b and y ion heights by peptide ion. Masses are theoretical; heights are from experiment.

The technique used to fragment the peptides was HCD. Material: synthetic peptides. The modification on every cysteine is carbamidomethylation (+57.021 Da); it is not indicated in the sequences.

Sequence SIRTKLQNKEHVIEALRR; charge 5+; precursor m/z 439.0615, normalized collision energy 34
(175.12, 48) "y1"
(201.12, 7) "b2"
(222.66, 2) "y3(2+)"
(253.16, 4) "y6(3+)"
(258.17, 33) "y4(2+)"
(293.69, 3) "b5(2+)"
(322.70, 22) "y5(2+)"
(331.22, 3) "y2"
(331.87, 29) "y8(3+)"
(350.23, 21) "b6(2+)"
(357.22, 16) "b9(3+)"
(357.22, 16) "b3"
(374.88, 2) "y9(3+)"
(379.24, 100) "y6(2+)"
(400.23, 4) "b10(3+)"
(417.58, 5) "y10(3+)"
(428.77, 97) "y7(2+)"
(444.30, 2) "y3"
(445.92, 28) "b11(3+)"
(455.60, 10) "y11(3+)"
(458.27, 10) "b4"
(471.28, 3) "b8(2+)"
(478.94, 9) "b12(3+)"
(497.30, 60) "y8(2+)"
(516.64, 2) "b13(3+)"
(535.33, 5) "b9(2+)"
(535.98, 6) "y13(3+)"
(561.82, 32) "y9(2+)"
(586.37, 42) "b5"
(599.85, 4) "b10(2+)"
(625.87, 12) "y10(2+)"
(644.38, 9) "y5"
(668.38, 11) "b11(2+)"
(682.89, 14) "y11(2+)"
(699.45, 5) "b6"
(717.91, 3) "b12(2+)"
(746.92, 3) "y12(2+)"
(757.47, 7) "y6"
(827.51, 3) "b7"
(856.54, 2) "y7"
(941.55, 2) "b8"
(993.60, 1) "y8"

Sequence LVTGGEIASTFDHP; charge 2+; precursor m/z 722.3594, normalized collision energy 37
(116.07, 22) "y1"
(213.16, 100) "b2"
(253.13, 50) "y2"
(314.21, 10) "b3"
(368.16, 21) "y3"
(444.22, 6) "y8(2+)"
(515.22, 19) "y4"
(557.29, 7) "b6"
(616.27, 23) "y5"
(616.28, 23) "y12(2+)"
(703.30, 42) "y6"
(774.34, 67) "y7"
(887.43, 29) "y8"
(1016.47, 12) "y9"
(1073.49, 17) "y10"
(1130.51, 25) "y11"
(1231.56, 33) "y12"

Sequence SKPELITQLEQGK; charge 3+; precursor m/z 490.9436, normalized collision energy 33
(147.11, 84) "y1"
(157.10, 14) "b3(2+)"
(204.13, 48) "y2"
(216.13, 29) "b2"
(332.19, 36) "y3"
(385.23, 9) "b7(2+)"
(402.22, 13) "y7(2+)"
(442.23, 11) "b4"
(449.26, 9) "b8(2+)"
(461.24, 56) "y4"
(555.31, 79) "b5"
(574.32, 100) "y5"
(668.40, 25) "b6"
(702.38, 40) "y6"
(803.43, 51) "y7"
(897.50, 14) "b8"

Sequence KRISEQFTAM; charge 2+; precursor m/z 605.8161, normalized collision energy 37
(150.06, 89) "y1"
(221.10, 54) "y2"
(285.20, 11) "b2"
(307.68, 6) "b5(2+)"
(322.14, 5) "y3"
(371.71, 20) "b6(2+)"
(445.25, 11) "b7(2+)"
(485.32, 7) "b4"
(495.77, 4) "b8(2+)"
(531.29, 5) "b9(2+)"
(614.36, 49) "b5"
(742.42, 100) "b6"
(889.49, 31) "b7"
(990.54, 16) "b8"
(1061.57, 13) "b9"

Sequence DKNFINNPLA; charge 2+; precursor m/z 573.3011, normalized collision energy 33
(203.14, 12) "y2"
(244.13, 16) "b2"
(300.19, 81) "y3"
(309.67, 2) "b5(2+)"
(358.17, 15) "b3"
(366.69, 8) "b6(2+)"
(414.23, 11) "y4"
(423.71, 72) "b7(2+)"
(472.24, 13) "b8(2+)"
(505.24, 23) "b4"
(528.28, 4) "y5"
(618.32, 26) "b5"
(641.36, 2) "y6"
(732.37, 25) "b6"
(846.41, 100) "b7"
(943.46, 3) "b8"
(1056.55, 1) "b9"

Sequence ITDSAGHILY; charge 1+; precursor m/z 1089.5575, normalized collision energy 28
(488.24, 1) "b5"
(545.31, 10) "y4"
(602.33, 8) "y5"
(673.37, 4) "y6"
(682.32, 92) "b7"
(760.40, 7) "y7"
(795.40, 100) "b8"
(875.43, 3) "y8"
(908.48, 58) "b9"
(976.47, 3) "y9"

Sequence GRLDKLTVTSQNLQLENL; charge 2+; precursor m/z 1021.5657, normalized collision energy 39
(132.10, 8) "y1"
(214.13, 14) "b2"
(246.14, 15) "y2"
(327.21, 8) "b3"
(442.24, 100) "b4"
(570.34, 27) "b5"
(600.34, 6) "b11(2+)"
(657.36, 23) "b12(2+)"
(683.42, 19) "b6"
(713.90, 11) "b13(2+)"
(784.47, 20) "b7"
(883.54, 24) "b8"
(984.58, 12) "b9"
(1071.62, 5) "b10"
(1199.67, 17) "b11"
(1313.72, 25) "b12"
(1426.80, 7) "b13"

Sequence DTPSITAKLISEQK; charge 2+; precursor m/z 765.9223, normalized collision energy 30
(147.11, 6) "y1"
(217.08, 6) "b2"
(275.17, 7) "y2"
(314.13, 1) "b3"
(401.17, 4) "b4"
(404.21, 1) "y3"
(458.78, 1) "y8(2+)"
(491.25, 12) "y4"
(509.30, 1) "y9(2+)"
(514.25, 1) "b5"
(520.80, 1) "b10(2+)"
(565.84, 5) "y10(2+)"
(604.33, 5) "y5"
(609.36, 4) "y11(2+)"
(615.30, 2) "b6"
(657.89, 100) "y12(2+)"
(686.34, 1) "b7"
(708.41, 12) "y13(2+)"
(717.41, 8) "y6"
(814.43, 1) "b8"
(845.51, 6) "y7"
(916.55, 8) "y8"
(927.51, 3) "b9"
(1017.59, 19) "y9"
(1040.60, 5) "b10"
(1127.63, 1) "b11"
(1130.68, 3) "y10"
(1217.71, 4) "y11"
(1256.67, 1) "b12"
(1314.76, 4) "y12"
(1384.73, 1) "b13"

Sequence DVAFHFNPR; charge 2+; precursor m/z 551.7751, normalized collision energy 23
(175.12, 2) "y1"
(215.10, 26) "b2"
(272.17, 12) "y2"
(286.14, 44) "b3"
(335.67, 28) "y5(2+)"
(386.21, 15) "y3"
(409.21, 42) "y6(2+)"
(433.21, 9) "b4"
(444.73, 100) "y7(2+)"
(494.26, 38) "y8(2+)"
(533.28, 45) "y4"
(570.27, 22) "b5"
(670.34, 57) "y5"
(717.34, 8) "b6"
(817.41, 20) "y6"
(831.38, 8) "b7"
(888.45, 20) "y7"

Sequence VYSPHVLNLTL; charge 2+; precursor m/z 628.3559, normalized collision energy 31
(132.10, 42) "y1"
(233.15, 100) "y2"
(263.14, 40) "b2"
(346.23, 3) "y3"
(350.17, 12) "b3"
(455.74, 11) "b8(2+)"
(512.28, 3) "b9(2+)"
(562.81, 4) "b10(2+)"
(584.28, 29) "b5"
(683.35, 28) "b6"
(796.44, 27) "b7"
(809.49, 14) "y7"
(906.54, 15) "y8"
(910.48, 95) "b8"
(993.57, 20) "y9"
(1023.56, 76) "b9"
(1124.61, 9) "b10"
(1156.64, 6) "y10"

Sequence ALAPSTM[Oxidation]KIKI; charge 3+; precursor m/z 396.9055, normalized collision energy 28
(132.10, 3) "y1"
(185.13, 45) "b2"
(256.17, 5) "b3"
(260.20, 12) "y2"
(324.71, 1) "y5(2+)"
(373.28, 2) "y3"
(375.23, 1) "y6(2+)"
(418.75, 6) "y7(2+)"
(467.28, 100) "y8(2+)"
(501.38, 2) "y4"
(502.79, 54) "y9(2+)"
(559.34, 2) "y10(2+)"
(648.41, 3) "y5"
(749.46, 5) "y6"
(836.49, 15) "y7"
(933.54, 4) "y8"